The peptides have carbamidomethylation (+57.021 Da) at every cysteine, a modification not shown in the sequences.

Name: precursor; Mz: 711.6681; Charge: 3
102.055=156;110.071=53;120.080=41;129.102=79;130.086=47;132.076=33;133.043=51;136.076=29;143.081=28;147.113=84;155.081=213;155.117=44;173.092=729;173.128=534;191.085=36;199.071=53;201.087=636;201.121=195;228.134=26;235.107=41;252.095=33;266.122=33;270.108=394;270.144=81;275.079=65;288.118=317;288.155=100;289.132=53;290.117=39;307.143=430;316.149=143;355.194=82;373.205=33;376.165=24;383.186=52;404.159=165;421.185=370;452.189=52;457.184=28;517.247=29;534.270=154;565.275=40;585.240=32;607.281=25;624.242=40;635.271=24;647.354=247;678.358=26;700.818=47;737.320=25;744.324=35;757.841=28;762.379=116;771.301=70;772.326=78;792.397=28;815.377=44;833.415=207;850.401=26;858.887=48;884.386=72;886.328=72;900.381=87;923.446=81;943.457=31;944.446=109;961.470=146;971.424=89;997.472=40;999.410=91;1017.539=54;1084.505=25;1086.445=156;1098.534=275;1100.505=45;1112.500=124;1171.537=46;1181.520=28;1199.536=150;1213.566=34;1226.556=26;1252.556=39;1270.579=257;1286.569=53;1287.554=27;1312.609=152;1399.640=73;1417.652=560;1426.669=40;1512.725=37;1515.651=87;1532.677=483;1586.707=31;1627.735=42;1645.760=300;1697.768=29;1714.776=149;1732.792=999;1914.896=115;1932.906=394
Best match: AESISLDFGDHQADLLNCK
Estimated probability: 99%
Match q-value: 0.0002; Residues whose order the peaks leave open: A1-E2
Explained peaks: {"1732.792": "y15", "173.092": "a2", "201.087": "b2", "1417.652": "y12", "173.128": "int. SI-CO", "1532.677": "y13", "307.143": "y2", "270.108": "b3-H2O", "1932.906": "y17", "421.185": "y3", "288.118": "b3", "1645.760": "y14", "1098.534": "y9", "1270.579": "y11", "647.354": "y5", "833.415": "y7", "201.121": "int. SI", "404.159": "y3-NH3", "102.055": "immonium E", "534.270": "y4", "1714.776": "y15-H2O", "961.470": "y8", "316.149": "int. SLD", "762.379": "y6", "1914.896": "y17-H2O", "944.446": "y8-NH3", "288.155": "int. SIS", "1515.651": "y13-NH3", "147.113": "y1", "270.144": "int. SIS-H2O", "923.446": "y16++", "129.102": "y1-H2O", "1399.640": "y12-H2O", "275.079": "int. NC", "110.071": "immonium H", "289.132": "y2-H2O", "452.189": "int. DHQA", "133.043": "immonium C(cam)", "130.086": "y1-NH3", "700.818": "y12-NH3++", "120.080": "immonium F", "290.117": "y2-NH3", "1213.566": "y10", "266.122": "int. HQ", "943.457": "y8-H2O", "517.247": "y4-NH3", "457.184": "int. FGDH", "757.841": "y13-H2O++", "228.134": "int. LN", "607.281": "y10++"}

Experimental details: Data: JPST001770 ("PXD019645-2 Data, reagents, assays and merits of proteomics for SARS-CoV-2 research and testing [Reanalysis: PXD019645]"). Digestion enzyme: trypsin. Tandem mass spectra were obtained on Orbitrap Fusion Lumos.